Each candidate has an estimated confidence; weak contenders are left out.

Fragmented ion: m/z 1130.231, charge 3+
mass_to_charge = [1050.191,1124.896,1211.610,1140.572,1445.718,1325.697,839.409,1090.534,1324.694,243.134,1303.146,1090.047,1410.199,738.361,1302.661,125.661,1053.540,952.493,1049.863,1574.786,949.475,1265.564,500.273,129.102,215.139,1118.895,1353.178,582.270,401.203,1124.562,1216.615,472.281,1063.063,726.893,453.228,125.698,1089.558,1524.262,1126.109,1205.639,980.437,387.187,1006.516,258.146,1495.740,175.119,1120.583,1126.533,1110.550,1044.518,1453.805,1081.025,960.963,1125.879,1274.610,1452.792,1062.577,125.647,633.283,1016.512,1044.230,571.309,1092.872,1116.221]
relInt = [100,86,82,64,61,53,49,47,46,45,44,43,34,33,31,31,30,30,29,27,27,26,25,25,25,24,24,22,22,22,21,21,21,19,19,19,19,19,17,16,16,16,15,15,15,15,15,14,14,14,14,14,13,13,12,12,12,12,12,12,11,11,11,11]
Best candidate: IETGVANTGDAVDIIGMGAEKLASTITGVEMFR, carrying a sodium ion in place of a proton (+21.982 Da) at an undetermined site
ID confidence: high, 90%
From protein: Elongation factor Tu (tuf, F0RA37)
Organism: Cellulophaga lytica
Neutral mass: 3387.671 Da
Assigned peaks: 1211.610 -> y11; 1140.572 -> y10; 1325.697 -> y12 iso1; 839.409 -> y7; 1324.694 -> y12; 243.134 -> b2; 738.361 -> y6; 1053.540 -> y9; 952.493 -> y8; 949.475 -> y18++; 1265.564 -> b13; 500.273 -> b5; 215.139 -> a2; 582.270 -> y4; 401.203 -> b4; 1124.562 -> p-NH3+++; 726.893 -> y13++; 453.228 -> y3; 980.437 -> b10; 387.187 -> int(ETGV); 258.146 -> int(TGV); 175.119 -> y1; 1453.805 -> y13 iso1; 1081.025 -> b22-NH3++; 1452.792 -> y13; 571.309 -> b6

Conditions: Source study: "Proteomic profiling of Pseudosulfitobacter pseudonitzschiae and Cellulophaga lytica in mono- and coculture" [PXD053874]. The study's record names Cellulophaga lytica and Pseudosulfitobacter pseudonitzschiae. The sample: material: cells from agar colonies; medium: RMAR agar (1.2% agar). Cleaved with trypsin. Tandem mass spectra were obtained on Orbitrap Exploris 480 by means of HCD fragmentation.